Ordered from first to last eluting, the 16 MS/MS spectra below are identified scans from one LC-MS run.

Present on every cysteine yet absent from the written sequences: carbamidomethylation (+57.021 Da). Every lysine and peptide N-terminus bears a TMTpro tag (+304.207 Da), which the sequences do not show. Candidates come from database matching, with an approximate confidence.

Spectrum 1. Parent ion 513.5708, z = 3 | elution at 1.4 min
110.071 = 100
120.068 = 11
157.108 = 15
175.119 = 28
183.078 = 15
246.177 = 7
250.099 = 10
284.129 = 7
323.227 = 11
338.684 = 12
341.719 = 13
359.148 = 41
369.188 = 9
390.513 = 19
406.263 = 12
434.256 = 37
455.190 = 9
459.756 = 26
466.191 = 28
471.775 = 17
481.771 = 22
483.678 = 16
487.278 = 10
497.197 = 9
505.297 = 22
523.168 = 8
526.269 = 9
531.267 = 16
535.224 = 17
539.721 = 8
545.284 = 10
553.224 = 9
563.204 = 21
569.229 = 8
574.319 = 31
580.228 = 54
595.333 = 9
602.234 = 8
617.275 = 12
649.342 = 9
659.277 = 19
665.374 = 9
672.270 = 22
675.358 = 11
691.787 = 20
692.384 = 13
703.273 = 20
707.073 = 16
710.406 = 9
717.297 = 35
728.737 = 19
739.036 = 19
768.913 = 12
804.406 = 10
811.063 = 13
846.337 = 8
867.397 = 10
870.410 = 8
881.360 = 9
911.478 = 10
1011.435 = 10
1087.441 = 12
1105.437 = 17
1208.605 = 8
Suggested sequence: EASTEHNCMR (0.99)
Mods: only the fixed ones; Matched intensity: 49%; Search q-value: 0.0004; Measured neutral mass: 1537.691 Da
Fragment annotation: immonium H (110.071) | y1-H2O (157.108) | y1 (175.119) | y5++ (359.148) | a1 (406.263) | b1 (434.256) | internal STEH (455.190) | y3 (466.191) | b2-H2O (487.278) | b2 (505.297) | y9++ (553.224) | y4-NH3 (563.204) | b3-H2O (574.319) | y4 (580.228) | b8++ (617.275) | b4-H2O (675.358) | y5 (717.297) | b5-H2O (804.406) | y6 (846.337) | y9-H2O (1087.441) | y9 (1105.437)

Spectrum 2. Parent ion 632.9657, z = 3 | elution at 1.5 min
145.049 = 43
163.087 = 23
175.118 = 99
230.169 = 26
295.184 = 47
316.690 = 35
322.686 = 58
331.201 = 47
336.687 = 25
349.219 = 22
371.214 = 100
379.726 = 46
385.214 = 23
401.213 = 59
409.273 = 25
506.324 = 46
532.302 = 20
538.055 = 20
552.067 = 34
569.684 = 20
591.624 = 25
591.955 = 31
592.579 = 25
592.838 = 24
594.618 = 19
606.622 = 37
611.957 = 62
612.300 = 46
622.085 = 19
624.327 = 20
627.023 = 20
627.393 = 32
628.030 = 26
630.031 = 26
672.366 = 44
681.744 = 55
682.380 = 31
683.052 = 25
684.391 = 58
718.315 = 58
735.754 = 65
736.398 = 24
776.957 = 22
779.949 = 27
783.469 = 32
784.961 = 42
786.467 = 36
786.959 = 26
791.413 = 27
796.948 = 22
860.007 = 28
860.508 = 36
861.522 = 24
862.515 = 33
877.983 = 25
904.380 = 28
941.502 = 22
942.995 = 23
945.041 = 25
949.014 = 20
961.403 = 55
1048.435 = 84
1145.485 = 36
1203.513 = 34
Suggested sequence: SRM(ox)GPSGGEGMEPER (0.99)
Mods: oxidation on M3; Matched intensity: 18%; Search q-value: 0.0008; Measured neutral mass: 1895.875 Da
Fragment annotation: y1 (175.118) | y3 (401.213) | y6 (718.315) | y8 (904.380) | y9 (961.403) | y10 (1048.435) | y11 (1145.485)

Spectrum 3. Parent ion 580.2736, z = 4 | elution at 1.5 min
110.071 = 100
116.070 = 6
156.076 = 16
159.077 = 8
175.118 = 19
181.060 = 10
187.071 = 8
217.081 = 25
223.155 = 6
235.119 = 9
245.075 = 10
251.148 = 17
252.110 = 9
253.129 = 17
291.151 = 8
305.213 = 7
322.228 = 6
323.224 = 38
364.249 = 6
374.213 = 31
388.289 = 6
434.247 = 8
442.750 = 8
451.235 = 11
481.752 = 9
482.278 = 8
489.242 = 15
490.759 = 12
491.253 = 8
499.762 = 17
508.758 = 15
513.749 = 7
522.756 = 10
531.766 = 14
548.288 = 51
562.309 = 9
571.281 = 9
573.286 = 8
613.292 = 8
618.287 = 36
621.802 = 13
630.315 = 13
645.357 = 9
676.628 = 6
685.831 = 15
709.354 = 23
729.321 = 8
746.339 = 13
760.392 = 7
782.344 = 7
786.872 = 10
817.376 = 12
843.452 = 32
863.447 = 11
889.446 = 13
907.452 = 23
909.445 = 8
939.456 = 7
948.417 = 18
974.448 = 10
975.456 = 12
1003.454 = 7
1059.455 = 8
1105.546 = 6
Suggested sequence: DENQSINHQMAQEDAQR (0.99)
Mods: only the fixed ones; Matched intensity: 35%; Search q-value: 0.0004; Measured neutral mass: 2317.065 Da
Fragment annotation: immonium H (110.071) | y1 (175.118) | whole tag (305.213) | y3 (374.213) | y4 (489.242) | b8-NH3++ (613.292) | y5 (618.287) | b8++ (621.802) | b9++ (685.831) | y6-NH3 (729.321) | y6 (746.339) | b11++ (786.872) | y7 (817.376) | y8 (948.417) | y9-NH3 (1059.455) | b7 (1105.546)

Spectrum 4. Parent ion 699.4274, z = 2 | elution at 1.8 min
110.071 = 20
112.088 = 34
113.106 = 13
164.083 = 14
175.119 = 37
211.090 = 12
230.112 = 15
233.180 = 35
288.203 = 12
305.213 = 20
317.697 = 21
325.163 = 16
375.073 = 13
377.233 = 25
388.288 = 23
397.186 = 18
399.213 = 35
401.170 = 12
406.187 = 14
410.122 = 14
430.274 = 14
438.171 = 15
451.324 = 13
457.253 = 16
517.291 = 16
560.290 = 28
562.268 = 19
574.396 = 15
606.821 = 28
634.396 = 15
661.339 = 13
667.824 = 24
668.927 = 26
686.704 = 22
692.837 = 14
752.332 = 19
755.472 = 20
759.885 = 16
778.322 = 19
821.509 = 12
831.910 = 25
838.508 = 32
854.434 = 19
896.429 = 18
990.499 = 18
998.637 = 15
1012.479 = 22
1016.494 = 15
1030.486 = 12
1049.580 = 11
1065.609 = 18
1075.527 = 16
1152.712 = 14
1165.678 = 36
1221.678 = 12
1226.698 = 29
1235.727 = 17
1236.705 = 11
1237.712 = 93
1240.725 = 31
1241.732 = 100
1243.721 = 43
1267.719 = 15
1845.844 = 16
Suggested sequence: KFGGPGAR (0.90)
Mods: only the fixed ones; Matched intensity: 11%; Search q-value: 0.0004; Measured neutral mass: 1396.840 Da
Fragment annotation: immonium R-NH3 (112.088) | y1 (175.119) | whole tag (305.213) | y5 (457.253) | y7 (661.339) | b4 (998.637) | b6 (1152.712)

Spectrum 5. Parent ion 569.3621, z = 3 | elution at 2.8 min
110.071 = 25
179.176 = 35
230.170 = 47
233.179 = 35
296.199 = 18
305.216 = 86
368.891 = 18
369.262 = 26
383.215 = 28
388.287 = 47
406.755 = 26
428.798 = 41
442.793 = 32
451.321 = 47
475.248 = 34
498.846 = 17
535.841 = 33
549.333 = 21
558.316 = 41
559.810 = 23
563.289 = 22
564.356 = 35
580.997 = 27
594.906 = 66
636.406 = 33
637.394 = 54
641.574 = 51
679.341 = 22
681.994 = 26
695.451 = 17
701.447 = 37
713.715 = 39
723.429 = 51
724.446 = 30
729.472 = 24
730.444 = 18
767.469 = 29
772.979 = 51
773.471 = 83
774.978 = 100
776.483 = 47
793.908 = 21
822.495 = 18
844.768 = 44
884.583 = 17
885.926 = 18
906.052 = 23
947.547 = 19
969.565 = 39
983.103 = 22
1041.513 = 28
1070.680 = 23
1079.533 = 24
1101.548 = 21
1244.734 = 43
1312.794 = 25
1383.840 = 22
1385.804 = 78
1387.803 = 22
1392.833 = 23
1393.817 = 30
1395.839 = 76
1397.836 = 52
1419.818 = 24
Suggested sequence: KFVSGQK (0.99)
Mods: only the fixed ones; Matched intensity: 20%; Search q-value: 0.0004; Measured neutral mass: 1705.064 Da
Fragment annotation: whole tag (305.216) | b1++ (369.262) | b2++ (442.793) | y1 (451.321) | b4++ (535.841) | b5++ (564.356) | y3 (636.406) | y4 (723.429) | y5 (822.495) | b2 (884.583) | y6 (969.565) | b4 (1070.680)

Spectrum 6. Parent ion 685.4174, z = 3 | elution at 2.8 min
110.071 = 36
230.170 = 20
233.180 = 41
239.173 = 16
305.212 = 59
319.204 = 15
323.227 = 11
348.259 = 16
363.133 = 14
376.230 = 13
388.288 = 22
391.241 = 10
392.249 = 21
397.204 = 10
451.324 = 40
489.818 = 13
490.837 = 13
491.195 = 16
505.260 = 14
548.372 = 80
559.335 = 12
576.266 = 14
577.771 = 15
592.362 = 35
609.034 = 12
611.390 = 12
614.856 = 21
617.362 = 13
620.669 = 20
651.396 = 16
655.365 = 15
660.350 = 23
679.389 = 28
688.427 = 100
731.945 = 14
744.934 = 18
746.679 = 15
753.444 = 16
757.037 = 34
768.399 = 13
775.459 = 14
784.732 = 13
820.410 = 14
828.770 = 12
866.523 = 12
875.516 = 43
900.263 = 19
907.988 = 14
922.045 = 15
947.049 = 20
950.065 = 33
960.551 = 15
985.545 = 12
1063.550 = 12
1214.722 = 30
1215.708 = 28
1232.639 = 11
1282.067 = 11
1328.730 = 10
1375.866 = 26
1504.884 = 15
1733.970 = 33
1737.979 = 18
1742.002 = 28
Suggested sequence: SLSSPGGPSKPK (0.99)
Mods: only the fixed ones; Matched intensity: 34%; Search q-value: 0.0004; Measured neutral mass: 2053.230 Da
Fragment annotation: whole tag (305.212) | b1 (392.249) | y1 (451.324) | y3++ (490.837) | y2 (548.372) | b3 (592.362) | y6++ (611.390) | a4 (651.396) | b4 (679.389) | y8++ (688.427) | y9++ (731.945) | b10-H2O++ (744.934) | y10++ (775.459) | y8 (1375.866)

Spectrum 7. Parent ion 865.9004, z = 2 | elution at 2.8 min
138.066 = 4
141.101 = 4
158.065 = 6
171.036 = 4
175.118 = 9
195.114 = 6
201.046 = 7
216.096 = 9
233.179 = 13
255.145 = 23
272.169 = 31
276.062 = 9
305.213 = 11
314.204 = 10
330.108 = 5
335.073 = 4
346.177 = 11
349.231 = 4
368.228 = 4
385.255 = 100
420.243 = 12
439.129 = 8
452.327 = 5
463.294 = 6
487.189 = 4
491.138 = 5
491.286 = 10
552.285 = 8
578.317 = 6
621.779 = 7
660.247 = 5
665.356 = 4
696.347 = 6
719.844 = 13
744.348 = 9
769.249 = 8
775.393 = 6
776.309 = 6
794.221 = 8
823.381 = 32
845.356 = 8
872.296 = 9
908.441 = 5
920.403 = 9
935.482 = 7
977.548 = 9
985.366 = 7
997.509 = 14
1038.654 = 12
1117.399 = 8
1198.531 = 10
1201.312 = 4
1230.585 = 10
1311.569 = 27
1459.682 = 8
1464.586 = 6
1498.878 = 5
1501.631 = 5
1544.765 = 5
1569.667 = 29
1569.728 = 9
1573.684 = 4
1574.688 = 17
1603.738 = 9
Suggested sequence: DASSQDCYDIPR (0.99)
Mods: only the fixed ones; Matched intensity: 41%; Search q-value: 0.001; Measured neutral mass: 1729.786 Da
Fragment annotation: y1 (175.118) | y2-NH3 (255.145) | y2 (272.169) | y3-NH3 (368.228) | y3 (385.255) | b1 (420.243) | internal DCY (439.129) | b2 (491.286) | b3 (578.317) | b5-H2O (775.393) | y6 (823.381) | b6 (908.441) | y7-H2O (920.403) | y11 (1311.569)

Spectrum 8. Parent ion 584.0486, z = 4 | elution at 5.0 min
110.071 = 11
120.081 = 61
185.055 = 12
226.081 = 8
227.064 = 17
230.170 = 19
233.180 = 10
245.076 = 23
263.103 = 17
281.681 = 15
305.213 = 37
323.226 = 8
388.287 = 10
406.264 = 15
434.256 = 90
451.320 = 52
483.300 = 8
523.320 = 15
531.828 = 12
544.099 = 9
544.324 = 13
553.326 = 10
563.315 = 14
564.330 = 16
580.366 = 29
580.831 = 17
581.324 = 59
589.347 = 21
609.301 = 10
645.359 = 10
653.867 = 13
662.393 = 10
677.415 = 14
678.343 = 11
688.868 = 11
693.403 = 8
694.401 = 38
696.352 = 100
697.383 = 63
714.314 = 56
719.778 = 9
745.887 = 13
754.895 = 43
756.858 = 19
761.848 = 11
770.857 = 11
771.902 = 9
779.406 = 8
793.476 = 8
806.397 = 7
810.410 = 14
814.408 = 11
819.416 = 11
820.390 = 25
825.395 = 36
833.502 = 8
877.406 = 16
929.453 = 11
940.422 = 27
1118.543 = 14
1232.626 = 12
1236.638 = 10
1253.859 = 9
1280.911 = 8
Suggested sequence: EFDEDSEDRLVNEK (0.99)
Mods: only the fixed ones; Matched intensity: 78%; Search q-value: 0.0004; Measured neutral mass: 2332.165 Da
Fragment annotation: immonium F (120.081) | internal DE-H2O (227.064) | internal DE (245.076) | internal FD (263.103) | y2-H2O++ (281.681) | whole tag (305.213) | a1 (406.264) | b1 (434.256) | y1 (451.320) | internal RLVN (483.300) | y6-NH3++ (523.320) | y6++ (531.828) | a2 (553.326) | b2-H2O (563.315) | y2 (580.366) | y7-NH3++ (580.831) | b2 (581.324) | y7++ (589.347) | y8-NH3++ (645.359) | y8++ (653.867) | b3-H2O (678.343) | y9-NH3++ (688.868) | y3 (694.401) | b3 (696.352) | y9++ (697.383) | b9++ (714.314) | y10-H2O++ (745.887) | y10++ (754.895) | b10-H2O++ (761.848) | b10++ (770.857) | y4 (793.476) | y11-H2O++ (810.410) | y11++ (819.416) | b11++ (820.390) | b4 (825.395) | b12++ (877.406) | b5 (940.422)

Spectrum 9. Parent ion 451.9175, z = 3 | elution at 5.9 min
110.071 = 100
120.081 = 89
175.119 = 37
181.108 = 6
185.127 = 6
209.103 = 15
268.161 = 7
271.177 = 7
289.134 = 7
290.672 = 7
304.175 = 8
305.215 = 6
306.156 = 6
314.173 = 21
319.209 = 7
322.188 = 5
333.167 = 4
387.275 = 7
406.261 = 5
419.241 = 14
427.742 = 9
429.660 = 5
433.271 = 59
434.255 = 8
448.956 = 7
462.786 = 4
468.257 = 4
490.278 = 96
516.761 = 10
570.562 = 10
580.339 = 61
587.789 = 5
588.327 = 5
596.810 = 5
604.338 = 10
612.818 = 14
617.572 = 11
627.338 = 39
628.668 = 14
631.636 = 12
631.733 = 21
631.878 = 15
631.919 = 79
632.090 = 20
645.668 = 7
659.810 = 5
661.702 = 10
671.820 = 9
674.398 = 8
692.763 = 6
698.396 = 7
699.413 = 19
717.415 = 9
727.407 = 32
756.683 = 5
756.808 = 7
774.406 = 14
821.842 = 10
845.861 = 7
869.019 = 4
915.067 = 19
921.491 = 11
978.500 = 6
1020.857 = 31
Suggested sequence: QFFHAIMR (0.99)
Mods: only the fixed ones; Matched intensity: 57%; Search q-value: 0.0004; Measured neutral mass: 1352.731 Da
Fragment annotation: immonium H (110.071) | immonium F (120.081) | y1 (175.119) | internal HA-CO (181.108) | internal AI (185.127) | internal HA (209.103) | y2-NH3 (289.134) | whole tag (305.215) | y2 (306.156) | y5++ (314.173) | internal HAI (322.188) | y3 (419.241) | b1 (433.271) | b5++ (468.257) | y4 (490.278) | b2 (580.339) | y5 (627.338) | a3 (699.413) | b3 (727.407) | y6 (774.406)

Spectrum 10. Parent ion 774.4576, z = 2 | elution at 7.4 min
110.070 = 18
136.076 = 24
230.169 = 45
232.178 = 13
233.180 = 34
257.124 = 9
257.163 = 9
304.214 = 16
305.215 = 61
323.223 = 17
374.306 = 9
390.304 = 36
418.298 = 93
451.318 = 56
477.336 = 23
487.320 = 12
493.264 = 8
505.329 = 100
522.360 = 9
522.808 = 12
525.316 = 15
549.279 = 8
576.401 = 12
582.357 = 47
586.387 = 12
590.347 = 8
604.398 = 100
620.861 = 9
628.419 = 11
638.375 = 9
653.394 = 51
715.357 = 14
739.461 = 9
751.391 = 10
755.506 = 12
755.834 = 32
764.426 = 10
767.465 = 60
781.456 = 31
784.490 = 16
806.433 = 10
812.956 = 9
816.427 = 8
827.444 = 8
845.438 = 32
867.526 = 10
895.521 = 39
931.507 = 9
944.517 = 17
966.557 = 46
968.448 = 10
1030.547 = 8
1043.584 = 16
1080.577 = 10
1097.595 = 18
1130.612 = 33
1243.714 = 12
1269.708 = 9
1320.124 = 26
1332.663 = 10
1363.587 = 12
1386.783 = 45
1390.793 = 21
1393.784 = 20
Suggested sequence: LSVYQAMK (0.99)
Mods: only the fixed ones; Matched intensity: 61%; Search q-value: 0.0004; Measured neutral mass: 1546.901 Da
Fragment annotation: immonium Y (136.076) | whole tag (305.215) | a1 (390.304) | b1 (418.298) | y1 (451.318) | a2 (477.336) | b2-H2O (487.320) | b2 (505.329) | a3 (576.401) | y2 (582.357) | b3-H2O (586.387) | b3 (604.398) | y3 (653.394) | a4 (739.461) | y4-NH3 (764.426) | b4 (767.465) | y4 (781.456) | a5 (867.526) | b5 (895.521) | y5 (944.517) | b6 (966.557) | y6 (1043.584) | b7-NH3 (1080.577) | b7 (1097.595) | y7 (1130.612)

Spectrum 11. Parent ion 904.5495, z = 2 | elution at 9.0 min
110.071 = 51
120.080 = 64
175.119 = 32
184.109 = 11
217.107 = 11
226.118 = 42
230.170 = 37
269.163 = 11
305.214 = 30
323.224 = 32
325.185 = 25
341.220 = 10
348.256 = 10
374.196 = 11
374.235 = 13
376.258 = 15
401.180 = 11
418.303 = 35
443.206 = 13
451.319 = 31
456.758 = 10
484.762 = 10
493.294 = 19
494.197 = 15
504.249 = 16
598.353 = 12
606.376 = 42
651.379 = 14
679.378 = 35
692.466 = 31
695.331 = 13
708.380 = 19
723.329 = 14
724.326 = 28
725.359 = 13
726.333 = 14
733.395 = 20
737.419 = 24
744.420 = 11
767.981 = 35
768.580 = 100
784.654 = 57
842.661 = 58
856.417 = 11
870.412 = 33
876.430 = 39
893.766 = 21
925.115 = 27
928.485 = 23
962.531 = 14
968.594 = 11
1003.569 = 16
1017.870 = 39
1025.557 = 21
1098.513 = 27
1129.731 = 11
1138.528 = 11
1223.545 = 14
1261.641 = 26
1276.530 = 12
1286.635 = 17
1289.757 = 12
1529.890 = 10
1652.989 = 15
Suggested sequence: ITCPQVLIQK (0.90)
Mods: only the fixed ones; Matched intensity: 14%; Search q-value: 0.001; Measured neutral mass: 1807.084 Da
Fragment annotation: whole tag (305.214) | b1 (418.303) | y1 (451.319) | a3 (651.379) | b3 (679.378) | y3 (692.466) | b6 (1003.569) | y7 (1129.731) | y8 (1289.757)

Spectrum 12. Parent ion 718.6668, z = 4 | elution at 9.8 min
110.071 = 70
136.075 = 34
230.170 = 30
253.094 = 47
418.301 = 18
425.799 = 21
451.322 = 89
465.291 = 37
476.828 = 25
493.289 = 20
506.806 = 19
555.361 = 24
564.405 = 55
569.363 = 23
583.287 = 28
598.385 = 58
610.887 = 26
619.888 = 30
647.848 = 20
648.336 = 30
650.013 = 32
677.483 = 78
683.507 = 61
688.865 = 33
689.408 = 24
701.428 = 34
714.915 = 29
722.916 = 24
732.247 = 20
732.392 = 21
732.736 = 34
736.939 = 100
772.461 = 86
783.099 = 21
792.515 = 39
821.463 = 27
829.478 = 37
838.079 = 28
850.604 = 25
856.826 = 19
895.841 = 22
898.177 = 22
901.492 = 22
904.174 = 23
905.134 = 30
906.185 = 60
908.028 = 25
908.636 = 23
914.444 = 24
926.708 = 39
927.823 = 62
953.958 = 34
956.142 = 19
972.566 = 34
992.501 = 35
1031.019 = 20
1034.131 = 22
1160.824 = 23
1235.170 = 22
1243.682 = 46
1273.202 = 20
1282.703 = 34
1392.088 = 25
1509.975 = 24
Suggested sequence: KLTWTYAANVGEHDLLK (0.99)
Mods: only the fixed ones; Matched intensity: 37%; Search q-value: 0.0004; Measured neutral mass: 2870.638 Da
Fragment annotation: immonium H (110.071) | immonium Y (136.075) | b2++ (425.799) | y1 (451.322) | y5++ (465.291) | y2 (564.405) | b4++ (569.363) | b5-H2O++ (610.887) | b5++ (619.888) | y3 (677.483) | b6++ (701.428) | b14+++ (732.392) | b7++ (736.939) | b8++ (772.461) | y4 (792.515) | b9++ (829.478) | b2 (850.604)

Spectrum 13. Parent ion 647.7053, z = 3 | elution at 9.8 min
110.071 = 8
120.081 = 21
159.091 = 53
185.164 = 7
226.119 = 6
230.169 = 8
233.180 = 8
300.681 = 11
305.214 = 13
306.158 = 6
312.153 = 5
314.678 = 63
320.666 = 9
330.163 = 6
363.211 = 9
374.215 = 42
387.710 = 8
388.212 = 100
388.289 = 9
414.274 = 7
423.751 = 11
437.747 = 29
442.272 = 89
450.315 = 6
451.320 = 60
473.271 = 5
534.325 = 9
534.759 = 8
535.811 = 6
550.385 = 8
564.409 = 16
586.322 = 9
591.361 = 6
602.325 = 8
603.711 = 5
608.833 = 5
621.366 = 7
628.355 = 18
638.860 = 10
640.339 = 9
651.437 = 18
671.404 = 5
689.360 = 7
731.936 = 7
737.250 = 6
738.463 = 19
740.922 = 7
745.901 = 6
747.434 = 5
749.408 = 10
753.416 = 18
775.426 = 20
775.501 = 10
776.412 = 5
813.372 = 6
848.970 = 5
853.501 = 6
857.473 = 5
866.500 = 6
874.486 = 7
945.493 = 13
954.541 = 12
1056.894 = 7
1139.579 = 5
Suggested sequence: HWFVLTDSSLK (0.99)
Mods: only the fixed ones; Matched intensity: 65%; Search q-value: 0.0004; Measured neutral mass: 1940.094 Da
Fragment annotation: immonium H (110.071) | immonium F (120.081) | immonium W (159.091) | whole tag (305.214) | internal LTD-H2O (312.153) | b2++ (314.678) | internal LTD (330.163) | b3++ (388.212) | a1 (414.274) | b4++ (437.747) | b1 (442.272) | y1 (451.320) | y7++ (534.325) | b6-H2O++ (535.811) | y2 (564.409) | b7++ (602.325) | b2 (628.355) | y3 (651.437) | b9++ (689.360) | y4 (738.463) | b10++ (745.901) | a3 (747.434) | b3 (775.426) | y5 (853.501) | b4 (874.486) | y6 (954.541)

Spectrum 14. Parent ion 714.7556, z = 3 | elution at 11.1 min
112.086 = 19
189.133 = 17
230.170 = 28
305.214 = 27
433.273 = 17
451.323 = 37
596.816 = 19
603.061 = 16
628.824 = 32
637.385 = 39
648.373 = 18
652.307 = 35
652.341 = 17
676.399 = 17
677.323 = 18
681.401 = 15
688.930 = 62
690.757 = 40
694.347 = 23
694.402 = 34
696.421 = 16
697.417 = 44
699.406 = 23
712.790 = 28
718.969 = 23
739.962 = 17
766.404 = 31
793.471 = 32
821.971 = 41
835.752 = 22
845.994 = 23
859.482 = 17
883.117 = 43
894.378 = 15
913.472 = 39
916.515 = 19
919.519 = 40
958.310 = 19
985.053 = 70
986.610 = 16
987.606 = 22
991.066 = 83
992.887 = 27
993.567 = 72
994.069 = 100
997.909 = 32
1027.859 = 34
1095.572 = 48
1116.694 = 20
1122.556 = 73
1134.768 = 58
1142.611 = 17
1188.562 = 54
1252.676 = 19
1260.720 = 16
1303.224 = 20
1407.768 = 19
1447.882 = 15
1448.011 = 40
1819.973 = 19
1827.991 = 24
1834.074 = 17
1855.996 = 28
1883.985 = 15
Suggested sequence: FAQDFLIRPIGEK (0.90)
Mods: only the fixed ones; Matched intensity: 17%; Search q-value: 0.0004; Measured neutral mass: 2141.245 Da
Fragment annotation: immonium R-NH3 (112.086) | whole tag (305.214) | y1 (451.323) | y3 (637.385) | b8++ (648.373) | y9++ (688.930) | b4 (766.404) | y12++ (845.994) | b5 (913.472) | y6-NH3 (986.610) | y7 (1116.694)

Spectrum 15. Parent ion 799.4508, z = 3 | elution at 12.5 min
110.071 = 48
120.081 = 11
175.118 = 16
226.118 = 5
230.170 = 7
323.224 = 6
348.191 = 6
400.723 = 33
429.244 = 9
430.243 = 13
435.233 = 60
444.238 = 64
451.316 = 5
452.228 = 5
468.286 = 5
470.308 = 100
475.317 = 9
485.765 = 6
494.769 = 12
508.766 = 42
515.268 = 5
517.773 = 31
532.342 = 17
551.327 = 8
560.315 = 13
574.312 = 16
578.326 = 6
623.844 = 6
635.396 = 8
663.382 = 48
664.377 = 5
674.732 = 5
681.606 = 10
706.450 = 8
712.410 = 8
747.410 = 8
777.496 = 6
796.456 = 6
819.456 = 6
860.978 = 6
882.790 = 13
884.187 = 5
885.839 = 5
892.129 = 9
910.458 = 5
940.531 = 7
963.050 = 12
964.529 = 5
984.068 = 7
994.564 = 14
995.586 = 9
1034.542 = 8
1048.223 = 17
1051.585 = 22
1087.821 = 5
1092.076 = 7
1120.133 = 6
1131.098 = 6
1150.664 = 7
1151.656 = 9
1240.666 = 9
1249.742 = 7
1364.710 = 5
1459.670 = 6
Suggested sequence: AVGMHSFLVVGPQALDPVVR (0.99)
Mods: only the fixed ones; Matched intensity: 64%; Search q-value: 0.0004; Measured neutral mass: 2395.331 Da
Fragment annotation: immonium H (110.071) | immonium F (120.081) | y1 (175.118) | internal PQ (226.118) | internal SFL (348.191) | b5++ (400.723) | b6-H2O++ (435.233) | b6++ (444.238) | y4 (470.308) | b2 (475.317) | b7-H2O++ (508.766) | b7++ (517.773) | b3 (532.342) | b8++ (574.312) | b9++ (623.844) | b4 (663.382) | b10-H2O++ (664.377) | y9 (994.564) | b7 (1034.542) | y10 (1051.585) | y11 (1150.664) | y12 (1249.742)

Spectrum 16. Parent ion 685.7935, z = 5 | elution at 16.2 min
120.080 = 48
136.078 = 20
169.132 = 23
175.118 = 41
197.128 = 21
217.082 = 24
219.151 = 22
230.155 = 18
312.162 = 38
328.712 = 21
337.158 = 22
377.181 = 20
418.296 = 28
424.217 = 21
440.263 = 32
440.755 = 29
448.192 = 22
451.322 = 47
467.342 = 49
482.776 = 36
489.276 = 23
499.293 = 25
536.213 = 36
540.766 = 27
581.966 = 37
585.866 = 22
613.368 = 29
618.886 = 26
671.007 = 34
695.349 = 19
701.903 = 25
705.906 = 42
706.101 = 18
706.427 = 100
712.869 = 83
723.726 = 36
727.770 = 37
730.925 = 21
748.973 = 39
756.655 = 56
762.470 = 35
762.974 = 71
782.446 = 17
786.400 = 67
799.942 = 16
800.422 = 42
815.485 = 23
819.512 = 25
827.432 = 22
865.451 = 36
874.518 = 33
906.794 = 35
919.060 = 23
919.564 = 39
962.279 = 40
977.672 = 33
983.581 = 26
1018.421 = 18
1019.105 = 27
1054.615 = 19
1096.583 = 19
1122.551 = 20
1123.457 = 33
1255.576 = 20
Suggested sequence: IGLVRPGTALELLEAQAATGFIVDPVSNLR (0.90)
Mods: only the fixed ones; Matched intensity: 23%; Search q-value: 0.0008; Measured neutral mass: 3423.931 Da
Fragment annotation: immonium F (120.080) | y1 (175.118) | internal ATGF (377.181) | b1 (418.296) | y4 (489.276) | b11++ (706.427) | b12++ (762.974) | y7 (800.422) | b13++ (819.512) | b16++ (983.581) | b17++ (1019.105) | b18++ (1054.615)

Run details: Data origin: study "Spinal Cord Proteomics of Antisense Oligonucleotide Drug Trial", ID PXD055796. Biological source: Homo sapiens. The sample: run type: fraction series; material: spinal cord tissue; extract: high-pH reversed-phase peptide fraction; fraction: 28. Enzymatic digestion was performed using trypsin. Instrument: Orbitrap Astral; fragmentation: HCD.